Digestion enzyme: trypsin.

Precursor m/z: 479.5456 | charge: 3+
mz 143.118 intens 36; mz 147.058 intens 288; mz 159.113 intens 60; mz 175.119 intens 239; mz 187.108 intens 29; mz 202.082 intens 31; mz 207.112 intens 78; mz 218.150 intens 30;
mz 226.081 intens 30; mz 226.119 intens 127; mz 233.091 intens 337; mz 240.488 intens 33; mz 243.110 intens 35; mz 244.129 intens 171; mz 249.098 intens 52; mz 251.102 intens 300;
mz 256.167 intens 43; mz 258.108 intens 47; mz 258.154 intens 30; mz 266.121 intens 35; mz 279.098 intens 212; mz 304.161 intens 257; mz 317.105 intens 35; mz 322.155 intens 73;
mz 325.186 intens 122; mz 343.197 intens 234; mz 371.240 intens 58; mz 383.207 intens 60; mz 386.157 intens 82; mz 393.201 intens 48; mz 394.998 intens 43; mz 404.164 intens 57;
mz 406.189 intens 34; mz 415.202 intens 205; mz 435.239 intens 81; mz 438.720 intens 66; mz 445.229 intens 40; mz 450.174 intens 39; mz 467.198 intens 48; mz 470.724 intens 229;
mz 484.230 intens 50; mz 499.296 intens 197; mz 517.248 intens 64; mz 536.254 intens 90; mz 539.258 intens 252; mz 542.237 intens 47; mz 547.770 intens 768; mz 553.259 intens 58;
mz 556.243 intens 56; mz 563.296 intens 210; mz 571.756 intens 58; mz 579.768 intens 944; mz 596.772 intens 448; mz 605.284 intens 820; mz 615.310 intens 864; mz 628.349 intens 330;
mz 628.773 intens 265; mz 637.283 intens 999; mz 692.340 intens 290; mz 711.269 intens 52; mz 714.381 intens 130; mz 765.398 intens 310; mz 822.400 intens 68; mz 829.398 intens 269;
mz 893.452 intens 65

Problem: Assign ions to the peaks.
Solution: y10^2 637.283 | y9^2 579.768 | y10-CH4SO^2 605.284 | y9-CH4SO^2 547.770 | y6-CH4SO 765.398 | a2 251.102 | y5 692.340 | y6 829.398 | y10-NH3^2 628.773 | y1 175.119 | y7-NH3^2 470.724 | b2 279.098 | y4 563.296 | y6^2 415.202 | y4-CH4SO 499.296 | y8^2 536.254 | y3 435.239 | y2 322.155 | y6-CH4SO^2 383.207 | y3-CH4SO 371.240 | SNQH internal 467.198 | y2-CH4SO 258.154

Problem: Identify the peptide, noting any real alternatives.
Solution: YDSNQHEQLM[Oxidation]R
Assignment confidence: 99%

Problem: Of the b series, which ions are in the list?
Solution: b2.

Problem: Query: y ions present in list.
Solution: y1, y2, y3, y4, y5, y6, y8, y9 and y10.